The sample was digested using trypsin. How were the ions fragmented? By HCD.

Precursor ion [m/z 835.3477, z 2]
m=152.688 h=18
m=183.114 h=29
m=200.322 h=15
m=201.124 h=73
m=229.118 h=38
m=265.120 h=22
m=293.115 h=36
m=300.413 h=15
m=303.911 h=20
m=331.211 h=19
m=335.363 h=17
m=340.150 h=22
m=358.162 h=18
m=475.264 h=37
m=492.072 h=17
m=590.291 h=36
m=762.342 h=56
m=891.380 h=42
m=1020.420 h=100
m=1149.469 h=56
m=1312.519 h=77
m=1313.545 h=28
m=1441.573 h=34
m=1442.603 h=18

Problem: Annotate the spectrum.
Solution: [(331.211, "y3"), (475.264, "y5"), (590.291, "y6"), (762.342, "y8"), (891.380, "y9"), (1020.420, "y10"), (1149.469, "y11"), (1312.519, "y12"), (1441.573, "y13"), (229.118, "b2"), (358.162, "b3"), (340.150, "b3-H2O"), (201.124, "a2"), (265.120, "internal EY-CO"), (293.115, "internal EY")]

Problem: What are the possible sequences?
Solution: EVEYEEEGDDGSGVR
ID confidence: 99%

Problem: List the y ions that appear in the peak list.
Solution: y3, y5, y6, y8, y9, y10, y11, y12 and y13.

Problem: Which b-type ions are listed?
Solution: b2 and b3.

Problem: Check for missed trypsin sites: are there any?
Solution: No missed sites.